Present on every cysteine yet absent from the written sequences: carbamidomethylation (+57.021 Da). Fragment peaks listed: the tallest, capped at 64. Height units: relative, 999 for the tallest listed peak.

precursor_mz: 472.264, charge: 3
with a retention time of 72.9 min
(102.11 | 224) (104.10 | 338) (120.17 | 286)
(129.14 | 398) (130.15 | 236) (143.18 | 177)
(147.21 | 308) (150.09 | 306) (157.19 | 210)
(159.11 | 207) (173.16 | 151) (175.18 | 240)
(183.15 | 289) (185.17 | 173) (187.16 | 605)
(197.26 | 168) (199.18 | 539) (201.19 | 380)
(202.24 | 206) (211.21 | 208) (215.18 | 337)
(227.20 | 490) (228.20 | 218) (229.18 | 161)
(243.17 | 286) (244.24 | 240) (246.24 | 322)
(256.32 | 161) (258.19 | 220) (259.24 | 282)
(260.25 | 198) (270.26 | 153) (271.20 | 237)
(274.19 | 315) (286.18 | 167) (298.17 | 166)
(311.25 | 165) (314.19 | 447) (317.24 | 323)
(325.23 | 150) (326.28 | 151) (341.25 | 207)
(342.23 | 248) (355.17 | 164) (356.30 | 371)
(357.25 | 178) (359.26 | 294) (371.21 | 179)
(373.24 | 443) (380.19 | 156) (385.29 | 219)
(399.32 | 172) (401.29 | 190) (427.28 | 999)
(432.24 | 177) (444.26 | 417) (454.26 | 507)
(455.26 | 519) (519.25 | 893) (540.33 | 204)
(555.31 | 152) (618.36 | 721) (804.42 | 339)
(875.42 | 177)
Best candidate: IIEAIAGEVSDAVK (near certain, 99%)
Mods: none
Chemical formula: C62H107N15O22
Calculated mass: 1413.7715 Da
Bond coverage: 11 of 13
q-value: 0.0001
Protein match: Putative virion structural protein 25 (SPN3US_0258, G5DF01)
Location: 454-467
Protein's organism: Salmonella phage
Measured neutral mass: 1413.770 Da
Stretches of unproven order: G7-E8
Identified fragments:
(102.11 | 224)(unknown) (104.10 | 338)(unknown) (120.17 | 286)(unknown)
(129.14 | 398)(y1-H2O) (130.15 | 236)(unknown) (143.18 | 177)(unknown)
(147.21 | 308)(y1) (150.09 | 306)(unknown) (157.19 | 210)(unknown)
(159.11 | 207)(y3²⁺) (173.16 | 151)(unknown) (175.18 | 240)(unknown)
(183.15 | 289)(unknown) (185.17 | 173)(unknown) (187.16 | 605)(unknown)
(197.26 | 168)(unknown) (199.18 | 539)(a2) (201.19 | 380)(unknown)
(202.24 | 206)(unknown) (211.21 | 208)(unknown) (215.18 | 337)(unknown)
(227.20 | 490)(b2) (228.20 | 218)(unknown) (229.18 | 161)(unknown)
(243.17 | 286)(unknown) (244.24 | 240)(unknown) (246.24 | 322)(y2)
(256.32 | 161)(unknown) (258.19 | 220)(unknown) (259.24 | 282)(unknown)
(260.25 | 198)(unknown) (270.26 | 153)(unknown) (271.20 | 237)(unknown)
(274.19 | 315)(unknown) (286.18 | 167)(unknown) (298.17 | 166)(unknown)
(311.25 | 165)(unknown) (314.19 | 447)(unknown) (317.24 | 323)(y3)
(325.23 | 150)(unknown) (326.28 | 151)(unknown) (341.25 | 207)(unknown)
(342.23 | 248)(unknown) (355.17 | 164)(unknown) (356.30 | 371)(b3)
(357.25 | 178)(unknown) (359.26 | 294)(unknown) (371.21 | 179)(unknown)
(373.24 | 443)(unknown) (380.19 | 156)(unknown) (385.29 | 219)(unknown)
(399.32 | 172)(b8²⁺ or a4) (401.29 | 190)(unknown) (427.28 | 999)(b4)
(432.24 | 177)(y4) (444.26 | 417)(unknown) (454.26 | 507)(unknown)
(455.26 | 519)(unknown) (519.25 | 893)(y5) (540.33 | 204)(b5)
(555.31 | 152)(unknown) (618.36 | 721)(y6) (804.42 | 339)(y8)
(875.42 | 177)(y9)

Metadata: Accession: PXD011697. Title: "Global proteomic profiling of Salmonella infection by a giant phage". Material from Salmonella phage SPN3US was analysed. Experimental condition: material: cells; medium: M9CA medium with glucose. Digestion was done with trypsin. The instrument was Orbitrap Fusion Lumos. Fragment tolerance: 0.5 m/z.